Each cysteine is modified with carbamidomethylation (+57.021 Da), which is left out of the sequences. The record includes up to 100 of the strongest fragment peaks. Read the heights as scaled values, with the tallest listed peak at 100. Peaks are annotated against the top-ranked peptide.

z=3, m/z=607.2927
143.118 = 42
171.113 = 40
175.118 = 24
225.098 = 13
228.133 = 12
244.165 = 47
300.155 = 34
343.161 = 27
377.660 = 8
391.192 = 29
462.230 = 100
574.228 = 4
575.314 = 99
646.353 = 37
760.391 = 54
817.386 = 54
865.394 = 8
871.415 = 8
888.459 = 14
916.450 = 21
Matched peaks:
175.118 y1
228.133 b2
343.161 b3
391.192 y3
462.230 y4
575.314 y5
646.353 y6
760.391 y7
871.415 y8-NH3
888.459 y8
First choice: LNDMQTSAAQNALASER
Reliability: 50%
Lower-ranked matches: LNDMQTSAAQNAIASER (50%)
The sequence fits with Ile and with Leu.
Precursor neutral mass: 1818.856 Da

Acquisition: This sample is of Pseudomonas putida KT2440 origin. Experimental condition: strain: PaW85 (KT2440 isogenic); material: whole cells; genotype: truA deletion; medium: M9 glucose + casamino acids; time: mid-log phase. Proteolysis: trypsin. Acquisition was done on LTQ Orbitrap XL.